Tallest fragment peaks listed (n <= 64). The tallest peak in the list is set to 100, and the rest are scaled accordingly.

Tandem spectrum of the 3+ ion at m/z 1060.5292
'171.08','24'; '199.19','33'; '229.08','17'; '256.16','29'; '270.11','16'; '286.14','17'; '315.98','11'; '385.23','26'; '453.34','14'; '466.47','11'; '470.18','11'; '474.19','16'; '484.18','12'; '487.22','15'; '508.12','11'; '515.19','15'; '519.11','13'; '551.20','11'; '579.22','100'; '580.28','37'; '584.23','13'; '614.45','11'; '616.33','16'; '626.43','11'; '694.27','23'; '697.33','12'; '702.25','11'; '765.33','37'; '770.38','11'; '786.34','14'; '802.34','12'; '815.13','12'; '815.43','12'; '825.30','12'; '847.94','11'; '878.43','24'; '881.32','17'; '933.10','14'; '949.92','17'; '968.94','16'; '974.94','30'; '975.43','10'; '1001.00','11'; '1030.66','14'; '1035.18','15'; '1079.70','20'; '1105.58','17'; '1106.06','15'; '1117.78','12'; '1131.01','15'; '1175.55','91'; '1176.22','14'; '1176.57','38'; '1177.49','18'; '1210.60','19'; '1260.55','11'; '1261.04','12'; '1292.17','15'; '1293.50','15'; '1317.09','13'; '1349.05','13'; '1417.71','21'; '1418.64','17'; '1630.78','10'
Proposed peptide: VVGIDLGTTNSC[Carbamidomethyl]VAVM[Oxidation]EGGKPTVIAN[Deamidated]AEGFR
P(correct): 0.90
Could also be: n/a
Mods: carbamidomethylation on C12, oxidation on M16 and deamidation on N26
Elemental formula: C135H223N37O47S2
Share of listed intensity explained: 42%
Backbone bonds with an ion: 11 of 30
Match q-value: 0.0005
Neutral mass: 3178.566 Da
Fragment matches:
'171.08','24' = a2; '199.19','33' = b2; '229.08','17' = ?; '256.16','29' = b3; '270.11','16' = ?; '286.14','17' = ?; '315.98','11' = ?; '385.23','26' = ?; '453.34','14' = ?; '466.47','11' = ?; '470.18','11' = ?; '474.19','16' = ?; '484.18','12' = b5; '487.22','15' = ?; '508.12','11' = y4; '515.19','15' = ?; '519.11','13' = ?; '551.20','11' = ?; '579.22','100' = y5; '580.28','37' = y5 M+1; '584.23','13' = ?; '614.45','11' = ?; '616.33','16' = ?; '626.43','11' = ?; '694.27','23' = y6; '697.33','12' = ?; '702.25','11' = ?; '765.33','37' = y7; '770.38','11' = ?; '786.34','14' = ?; '802.34','12' = ?; '815.13','12' = ?; '815.43','12' = ?; '825.30','12' = ?; '847.94','11' = ?; '878.43','24' = y8; '881.32','17' = ?; '933.10','14' = ?; '949.92','17' = ?; '968.94','16' = ?; '974.94','30' = ?; '975.43','10' = ?; '1001.00','11' = ?; '1030.66','14' = ?; '1035.18','15' = ?; '1079.70','20' = ?; '1105.58','17' = y21 2+; '1106.06','15' = ?; '1117.78','12' = ?; '1131.01','15' = ?; '1175.55','91' = y11; '1176.22','14' = ?; '1176.57','38' = ?; '1177.49','18' = ?; '1210.60','19' = ?; '1260.55','11' = ?; '1261.04','12' = ?; '1292.17','15' = y25 2+ or b26-H2O 2+; '1293.50','15' = ?; '1317.09','13' = ?; '1349.05','13' = y26 2+; '1417.71','21' = y14; '1418.64','17' = y14 M+1; '1630.78','10' = ?

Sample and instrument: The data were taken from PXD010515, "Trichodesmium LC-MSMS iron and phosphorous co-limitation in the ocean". Sample from Trichodesmium erythraeum IMS101. Protease used: trypsin. Tandem mass spectra were obtained on Orbitrap Fusion. Fragments were measured at unit resolution, so match them within 0.5 m/z.